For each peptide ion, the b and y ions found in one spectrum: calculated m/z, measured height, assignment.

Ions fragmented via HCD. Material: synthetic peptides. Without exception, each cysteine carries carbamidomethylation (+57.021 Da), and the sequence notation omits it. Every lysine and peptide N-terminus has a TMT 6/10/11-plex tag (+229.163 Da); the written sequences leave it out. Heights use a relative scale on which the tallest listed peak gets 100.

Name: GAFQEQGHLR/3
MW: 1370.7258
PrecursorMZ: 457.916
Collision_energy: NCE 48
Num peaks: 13
120.081 70 imm(F)
175.119 31 y1
213.135 6 y3++
287.192 43 b1
288.203 18 y2
358.229 100 b2
425.262 6 y3
482.283 14 y4
505.297 28 b3
610.342 4 y5
633.356 6 b4
739.385 2 y6
762.398 1 b5

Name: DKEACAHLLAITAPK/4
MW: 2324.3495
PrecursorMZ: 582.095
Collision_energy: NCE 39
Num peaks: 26
237.168 11 y2++
345.197 3 b1
351.731 1 b2++
376.276 27 y1
416.252 8 b3++
424.225 47 b7+++
451.771 13 b4++
461.920 13 b8+++
473.328 83 y2
499.615 4 b9+++
523.294 3 b10+++
531.786 59 b5++
544.366 13 y3
567.305 100 b6++
635.834 49 b7++
645.413 18 y4
692.376 7 b8++
748.918 3 b9++
758.497 5 y5
784.437 1 b10++
829.534 5 y6
831.498 1 b3
902.535 1 b4
942.619 1 y7
1062.565 2 b5
1133.603 6 b6

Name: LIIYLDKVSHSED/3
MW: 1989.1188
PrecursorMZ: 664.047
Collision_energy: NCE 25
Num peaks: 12
343.254 11 b1
350.119 12 y3
487.178 37 y4
515.772 48 y7++
569.422 11 b3
574.210 32 y5
659.431 41 b7++
708.965 100 b8++
732.486 14 b4
752.481 87 b9++
821.011 50 b10++
960.597 25 b6

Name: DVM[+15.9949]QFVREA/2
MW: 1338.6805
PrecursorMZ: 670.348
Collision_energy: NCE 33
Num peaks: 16
219.098 5 y2
311.171 3 y5++
345.197 100 b1
375.199 15 y3
444.266 39 b2
474.267 10 y4
561.302 15 b7++
591.301 16 b3
621.336 13 y5
625.824 12 b8++
719.360 31 b4
749.394 16 y6
866.428 16 b5
896.429 4 y7
965.496 6 b6
995.498 7 y8

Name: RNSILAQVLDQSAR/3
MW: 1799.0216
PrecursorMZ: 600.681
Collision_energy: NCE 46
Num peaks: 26
175.119 89 y1
193.639 9 b1++
246.156 12 y2
250.661 11 b2++
294.177 72 b3++
333.188 15 y3
350.719 37 b4++
386.271 11 b1
407.261 45 b5++
442.779 31 b6++
461.247 100 y4
500.314 5 b2
506.809 52 b7++
556.343 9 b8++
576.274 33 y5
587.346 14 b3
670.398 5 b10++
689.358 37 y6
700.430 23 b4
788.426 17 y7
813.514 14 b5
884.552 16 b6
916.485 5 y8
987.522 6 y9
1012.610 9 b7
1100.606 3 y10

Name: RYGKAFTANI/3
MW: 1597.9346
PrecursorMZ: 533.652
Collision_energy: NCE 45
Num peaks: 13
132.102 80 y1
193.639 37 b1++
246.145 34 y2
303.682 3 b3++
386.271 40 b1
482.311 26 b4++
517.829 54 b5++
549.335 37 b2
591.363 80 b6++
606.356 43 b3
641.887 100 b7++
677.406 34 b8++
734.427 26 b9++

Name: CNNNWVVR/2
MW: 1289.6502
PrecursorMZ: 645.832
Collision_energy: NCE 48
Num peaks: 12
175.119 100 y1
274.187 14 y2
373.256 8 y3
390.201 27 b1
504.244 18 b2
559.335 5 y4
618.287 29 b3
673.378 2 y5
732.330 47 b4
787.421 1 y6
901.464 2 y7
918.409 4 b5

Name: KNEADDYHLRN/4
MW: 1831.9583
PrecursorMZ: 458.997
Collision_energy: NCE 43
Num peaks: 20
133.061 2 y1
270.156 28 y4++
273.137 7 y6+++
289.162 12 y2
294.218 7 b1++
351.239 20 b2++
351.688 5 y5++
402.246 54 y3
415.760 41 b3++
451.279 12 b4++
508.792 47 b5++
539.305 24 y4
566.306 100 b6++
587.428 1 b1
647.838 4 b7++
702.368 6 y5
817.395 2 y6
932.422 2 y7
1003.459 1 y8
1131.605 2 b6

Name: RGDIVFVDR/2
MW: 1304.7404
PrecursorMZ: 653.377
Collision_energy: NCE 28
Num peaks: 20
175.119 100 y1
290.146 4 y2
336.206 4 b4++
385.740 10 b5++
386.271 9 b1
389.214 3 y3
459.274 15 b6++
508.808 4 b7++
536.283 4 y4
558.320 23 b3
566.322 21 b8++
635.351 4 y5
671.404 4 b4
748.435 28 y6
770.472 9 b5
863.462 2 y7
917.541 9 b6
920.484 18 y8
1016.609 5 b7
1131.636 55 b8

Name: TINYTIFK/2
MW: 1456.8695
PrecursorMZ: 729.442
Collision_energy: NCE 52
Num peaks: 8
331.218 100 b1
376.276 25 y1
444.302 27 b2
523.344 15 y2
558.345 47 b3
636.428 2 y3
721.408 10 b4
822.456 3 b5

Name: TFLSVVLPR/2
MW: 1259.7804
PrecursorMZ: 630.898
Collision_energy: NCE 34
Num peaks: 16
175.119 42 y1
272.172 62 y2
331.218 70 b1
385.256 16 y3
478.286 38 b2
484.324 19 y4
583.393 16 y5
591.370 38 b3
670.425 53 y6
678.402 47 b4
777.471 82 b5
783.509 35 y7
876.539 100 b6
930.577 54 y8
989.623 62 b7
1086.676 7 b8

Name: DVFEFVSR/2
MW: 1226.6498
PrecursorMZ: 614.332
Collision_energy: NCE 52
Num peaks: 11
175.119 47 y1
262.151 11 y2
345.197 100 b1
361.219 4 y3
444.266 62 b2
508.288 9 y4
591.334 43 b3
637.330 1 y5
720.377 30 b4
867.445 1 b5
883.467 4 y7

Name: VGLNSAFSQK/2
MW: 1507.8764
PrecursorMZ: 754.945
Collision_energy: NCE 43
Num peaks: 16
329.239 75 b1
376.276 74 y1
386.260 100 b2
499.344 41 b3
504.334 26 y2
591.366 50 y3
613.387 47 b4
700.419 50 b5
738.435 25 y4
771.456 31 b6
809.472 12 y5
896.504 12 y6
918.525 14 b7
1005.557 9 b8
1010.547 6 y7
1180.652 9 y9